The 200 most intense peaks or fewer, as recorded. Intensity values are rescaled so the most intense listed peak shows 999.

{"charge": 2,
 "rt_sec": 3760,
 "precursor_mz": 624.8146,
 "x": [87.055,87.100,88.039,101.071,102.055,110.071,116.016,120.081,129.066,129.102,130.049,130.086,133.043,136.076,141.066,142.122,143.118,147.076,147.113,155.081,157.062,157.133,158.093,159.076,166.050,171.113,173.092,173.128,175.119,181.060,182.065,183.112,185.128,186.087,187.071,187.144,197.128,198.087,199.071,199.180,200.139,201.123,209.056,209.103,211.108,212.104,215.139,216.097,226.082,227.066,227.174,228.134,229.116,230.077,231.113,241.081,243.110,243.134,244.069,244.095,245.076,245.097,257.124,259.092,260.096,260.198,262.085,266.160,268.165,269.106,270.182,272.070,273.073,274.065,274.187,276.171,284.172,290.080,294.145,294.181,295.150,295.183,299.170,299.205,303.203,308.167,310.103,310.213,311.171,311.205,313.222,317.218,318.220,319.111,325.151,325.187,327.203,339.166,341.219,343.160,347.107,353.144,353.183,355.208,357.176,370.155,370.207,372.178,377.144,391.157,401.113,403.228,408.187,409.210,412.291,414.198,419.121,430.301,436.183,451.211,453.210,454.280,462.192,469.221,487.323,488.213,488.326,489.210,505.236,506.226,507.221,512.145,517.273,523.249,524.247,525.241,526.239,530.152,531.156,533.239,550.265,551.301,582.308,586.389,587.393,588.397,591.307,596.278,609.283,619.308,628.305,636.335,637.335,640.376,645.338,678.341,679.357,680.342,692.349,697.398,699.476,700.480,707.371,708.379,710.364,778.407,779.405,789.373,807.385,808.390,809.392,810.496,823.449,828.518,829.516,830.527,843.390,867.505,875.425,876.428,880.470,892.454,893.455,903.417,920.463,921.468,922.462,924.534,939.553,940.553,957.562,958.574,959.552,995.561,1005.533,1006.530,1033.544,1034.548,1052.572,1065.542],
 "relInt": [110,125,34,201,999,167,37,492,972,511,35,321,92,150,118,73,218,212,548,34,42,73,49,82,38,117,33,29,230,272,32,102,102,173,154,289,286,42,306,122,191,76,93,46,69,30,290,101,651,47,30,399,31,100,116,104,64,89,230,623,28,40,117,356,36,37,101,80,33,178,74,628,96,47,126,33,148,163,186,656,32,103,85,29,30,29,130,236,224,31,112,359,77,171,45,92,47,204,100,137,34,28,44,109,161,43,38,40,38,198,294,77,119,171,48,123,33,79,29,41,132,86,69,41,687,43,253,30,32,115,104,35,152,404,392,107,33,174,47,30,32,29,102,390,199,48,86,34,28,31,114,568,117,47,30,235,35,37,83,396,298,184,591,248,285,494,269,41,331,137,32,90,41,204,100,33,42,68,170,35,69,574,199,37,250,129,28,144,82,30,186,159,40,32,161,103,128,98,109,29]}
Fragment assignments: y1 +K 147.113 | y2 +F 294.181 | y3 +D 409.210 | y4 +N 523.249 | y5 +L 636.335 | y6 +A 707.371 | y7 +A 778.407 | y8 +N 892.454 | y9 +L 1005.533 | b2 +EN 244.095 | b3 +L 357.176 | y1-H2O 129.102 | y1-NH3 130.086 | y2-H2O 276.171 | y4-H2O 505.236 | y4-NH3 506.226 | y5-NH3 619.308 | y8-NH3 875.425 | b2-H2O 226.082 | b2-NH3 227.066 | b3-H2O 339.166 | b4-H2O 453.210 | a1 102.055 | a2 216.097 | int(NAA) 257.124 | int(LNA) 299.170 | int(LND) 343.160 | int(LNAA) 370.207 | int(NDF) 377.144 | int(ALND) 414.198 | immonium N 87.055 | immonium D 88.039 | immonium F 120.081 | b2 isotope 245.097 | y2 isotope 295.183 | y5 isotope 637.335 | y6 isotope 708.379 | y7 isotope 779.405 | y8-NH3 isotope 876.428 | y8 isotope 893.455 | y9 isotope 1006.530
First choice: ENLNAALNDFK (confidence 0.99)
Modified residues: none
Chemical formula: C54H85N15O19
Share of listed intensity explained: 35%
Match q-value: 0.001
Termini: one end was not made by the enzyme
Order not shown by the fragments: E1-N2

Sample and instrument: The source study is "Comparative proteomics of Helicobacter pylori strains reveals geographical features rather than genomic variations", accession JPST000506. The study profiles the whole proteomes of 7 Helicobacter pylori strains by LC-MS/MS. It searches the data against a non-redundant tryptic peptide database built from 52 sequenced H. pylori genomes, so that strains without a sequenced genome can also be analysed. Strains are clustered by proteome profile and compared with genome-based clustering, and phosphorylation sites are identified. The sample: organism: Helicobacter pylori. Peptides were produced with trypsin as the protease.